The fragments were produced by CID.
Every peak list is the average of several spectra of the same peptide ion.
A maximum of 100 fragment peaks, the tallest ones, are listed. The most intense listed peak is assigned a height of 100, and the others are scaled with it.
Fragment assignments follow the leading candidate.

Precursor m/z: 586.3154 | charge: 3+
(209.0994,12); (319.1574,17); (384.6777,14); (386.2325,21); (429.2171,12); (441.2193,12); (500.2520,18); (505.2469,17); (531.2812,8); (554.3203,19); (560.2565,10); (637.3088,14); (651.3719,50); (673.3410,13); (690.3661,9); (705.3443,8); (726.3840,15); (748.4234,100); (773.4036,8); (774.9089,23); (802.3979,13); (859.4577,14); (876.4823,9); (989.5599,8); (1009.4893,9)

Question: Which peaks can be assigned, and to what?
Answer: b2 (209.0994), b6²⁺ (319.1574), b7²⁺ (384.6777), y4 (386.2325), internal PPPH (429.2171), b8²⁺ (441.2193), b5 (500.2520), b9²⁺ (505.2469), internal PPPAPA (531.2812), y6 (554.3203), internal PPPHM (560.2565), b6 (637.3088), y7 (651.3719), internal PPPHML (673.3410), y14²⁺ (726.3840), y8 (748.4234), y15²⁺ (774.9089), y9-NH3 (859.4577), y9 (876.4823), y10 (989.5599), b9 (1009.4893)

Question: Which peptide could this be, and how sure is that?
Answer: HAPPPHMLQPPPAPAAK (confident)

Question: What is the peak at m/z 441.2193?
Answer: The signal at m/z 441.2193 is annotated b8²⁺: the first 8 residues (HAPPPHML), charge 2+.

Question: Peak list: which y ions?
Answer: y4, y6, y7, y8, y9, y10, y14 and y15.